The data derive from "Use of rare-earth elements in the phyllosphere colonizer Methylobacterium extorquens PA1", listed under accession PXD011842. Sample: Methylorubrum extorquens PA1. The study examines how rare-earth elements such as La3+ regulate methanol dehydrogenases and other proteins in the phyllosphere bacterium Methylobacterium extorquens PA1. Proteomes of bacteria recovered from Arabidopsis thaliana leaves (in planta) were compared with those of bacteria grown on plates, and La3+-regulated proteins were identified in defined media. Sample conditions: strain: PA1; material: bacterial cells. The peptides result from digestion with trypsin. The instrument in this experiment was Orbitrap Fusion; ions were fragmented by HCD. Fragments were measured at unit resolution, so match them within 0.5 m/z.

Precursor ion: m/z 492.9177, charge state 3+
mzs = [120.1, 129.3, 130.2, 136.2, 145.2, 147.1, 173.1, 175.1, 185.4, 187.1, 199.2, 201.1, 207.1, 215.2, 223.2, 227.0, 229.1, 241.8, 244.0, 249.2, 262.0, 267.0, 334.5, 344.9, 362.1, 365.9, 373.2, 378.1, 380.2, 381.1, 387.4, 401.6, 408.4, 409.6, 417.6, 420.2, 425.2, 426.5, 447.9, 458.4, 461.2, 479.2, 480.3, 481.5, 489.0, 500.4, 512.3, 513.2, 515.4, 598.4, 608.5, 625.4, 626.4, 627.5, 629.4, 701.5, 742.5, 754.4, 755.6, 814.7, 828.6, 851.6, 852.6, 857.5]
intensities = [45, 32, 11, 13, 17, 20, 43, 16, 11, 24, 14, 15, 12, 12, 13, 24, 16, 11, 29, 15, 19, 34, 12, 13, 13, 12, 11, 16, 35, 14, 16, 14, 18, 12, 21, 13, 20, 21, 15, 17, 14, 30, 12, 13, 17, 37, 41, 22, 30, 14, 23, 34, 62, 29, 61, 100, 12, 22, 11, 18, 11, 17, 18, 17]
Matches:
- EHLVFPEISYDK (high)
Calculated mass: 1475.7296 Da | Explained intensity: 35% | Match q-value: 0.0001 | Protein: Large ribosomal subunit protein uL5 (rplE, A0A1S1P4W9) | Protein positions: 143-154 | Precursor neutral mass: 1475.731 Da
Peaks accounted for: b5+ (626.4), imm. F (120.1), y4+ (512.3), b3+ (380.2), b2+ (267.0), y5+ (625.4), b4+ (479.2), b5+ isotope (627.5), b10++ (608.5), y6+ (754.4), y7++ (426.5), y1+ (147.1), y3+ (425.2), y2+ (262.0), b4-H2O+ (461.2), imm. Y (136.2), b4+ isotope (480.3), y6+ isotope (755.6)